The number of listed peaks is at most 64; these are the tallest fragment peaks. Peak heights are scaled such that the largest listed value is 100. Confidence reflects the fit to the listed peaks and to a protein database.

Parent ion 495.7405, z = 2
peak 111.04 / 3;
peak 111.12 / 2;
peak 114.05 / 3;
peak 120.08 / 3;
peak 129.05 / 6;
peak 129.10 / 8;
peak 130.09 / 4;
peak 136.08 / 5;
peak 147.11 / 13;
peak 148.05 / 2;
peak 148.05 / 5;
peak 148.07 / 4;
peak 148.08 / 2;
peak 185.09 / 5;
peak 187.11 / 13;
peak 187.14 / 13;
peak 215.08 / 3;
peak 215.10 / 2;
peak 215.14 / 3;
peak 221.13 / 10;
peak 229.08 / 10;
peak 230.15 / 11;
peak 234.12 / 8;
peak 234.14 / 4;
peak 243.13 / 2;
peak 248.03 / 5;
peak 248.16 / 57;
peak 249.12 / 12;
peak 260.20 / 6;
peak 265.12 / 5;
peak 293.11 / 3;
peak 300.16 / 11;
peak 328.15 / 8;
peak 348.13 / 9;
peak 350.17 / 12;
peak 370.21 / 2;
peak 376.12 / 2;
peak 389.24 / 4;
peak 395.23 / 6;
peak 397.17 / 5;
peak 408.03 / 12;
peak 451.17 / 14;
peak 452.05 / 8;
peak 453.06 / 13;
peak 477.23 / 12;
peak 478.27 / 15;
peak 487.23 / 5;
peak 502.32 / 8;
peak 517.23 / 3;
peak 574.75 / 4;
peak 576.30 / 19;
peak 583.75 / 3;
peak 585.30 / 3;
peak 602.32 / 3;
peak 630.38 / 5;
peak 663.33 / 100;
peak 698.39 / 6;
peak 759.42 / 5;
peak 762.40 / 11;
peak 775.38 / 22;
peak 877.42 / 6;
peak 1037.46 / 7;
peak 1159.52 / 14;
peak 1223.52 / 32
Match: (+42.01)-ADVSVDQSK
ID confidence: firm
PTMs: acetylation on the N-terminus
Precursor mass error: -0.1 ppm
Bond coverage: 7 of 8
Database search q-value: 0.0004
Organism: Mus musculus
Observed mass: 989.466 Da
Assignments: 114.05 b1+, 129.10 y1-H2O+, 130.09 y1-NH3+, 147.11 y1+, 229.08 b2+, 234.14 y2+, 300.16 a3+, 328.15 b3+, 397.17 b4-H2O+, 477.23 y4+, 487.23 p-NH3++, 576.30 y5+, 663.33 y6+, 762.40 y7+, 877.42 y8+

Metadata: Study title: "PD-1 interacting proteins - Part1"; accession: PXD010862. Taxonomy: Mus musculus. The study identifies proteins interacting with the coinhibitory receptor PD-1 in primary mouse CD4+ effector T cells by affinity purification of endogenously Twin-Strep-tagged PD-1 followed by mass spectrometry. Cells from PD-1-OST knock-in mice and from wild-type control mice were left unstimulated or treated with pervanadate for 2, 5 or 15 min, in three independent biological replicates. Experimental condition: material: CD4+ effector T cells; extract: Strep-Tactin affinity purification of PD-1 complexes. The protein sample was treated with trypsin for digestion. The instrument was Orbitrap Fusion Lumos. Note that fragments of known charge are reported as if singly charged.